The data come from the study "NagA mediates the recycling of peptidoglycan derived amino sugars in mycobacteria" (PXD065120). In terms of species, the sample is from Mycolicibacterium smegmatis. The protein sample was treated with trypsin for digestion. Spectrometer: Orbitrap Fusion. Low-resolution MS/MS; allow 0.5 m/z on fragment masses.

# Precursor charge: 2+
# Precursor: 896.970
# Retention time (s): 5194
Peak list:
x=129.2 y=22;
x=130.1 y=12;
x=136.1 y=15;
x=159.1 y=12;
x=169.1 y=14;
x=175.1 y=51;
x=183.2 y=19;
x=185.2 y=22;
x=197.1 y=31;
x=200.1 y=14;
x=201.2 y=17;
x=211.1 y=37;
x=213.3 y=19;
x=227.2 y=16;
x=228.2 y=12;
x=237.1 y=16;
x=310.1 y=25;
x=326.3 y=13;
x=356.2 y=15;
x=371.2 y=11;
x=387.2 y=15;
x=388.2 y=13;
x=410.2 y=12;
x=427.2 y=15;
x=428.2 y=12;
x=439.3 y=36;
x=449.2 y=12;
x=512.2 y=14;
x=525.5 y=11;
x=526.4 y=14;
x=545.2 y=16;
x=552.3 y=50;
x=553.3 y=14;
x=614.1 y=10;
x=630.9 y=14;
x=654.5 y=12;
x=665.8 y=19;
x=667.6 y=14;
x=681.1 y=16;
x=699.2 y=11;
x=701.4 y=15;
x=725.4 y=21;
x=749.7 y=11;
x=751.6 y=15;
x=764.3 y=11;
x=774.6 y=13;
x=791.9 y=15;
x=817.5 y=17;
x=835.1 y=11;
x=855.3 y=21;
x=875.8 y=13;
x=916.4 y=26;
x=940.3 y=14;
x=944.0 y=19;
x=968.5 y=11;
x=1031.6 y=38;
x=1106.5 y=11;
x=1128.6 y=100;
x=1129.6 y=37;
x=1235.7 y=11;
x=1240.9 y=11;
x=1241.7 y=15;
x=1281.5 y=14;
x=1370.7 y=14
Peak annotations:
175.1 y1
387.2 y3
916.4 y8
1031.6 y9
1128.6 y10
1241.7 y11
1370.7 y12
791.9 y14++
211.1 b2
310.1 b3
552.3 b5
183.2 a2
553.3 b5 13C
1129.6 y10 13C
ID: LPVIELPDTEVAEPDR
Confidence in the match: 99%
Also possible: none found
Mods: none | Chemical formula: C79H129N19O28 | Theoretical neutral mass: 1791.9254 Da | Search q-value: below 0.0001 | Stretches of unproven order: L1-P2, T9-E13, P14-D15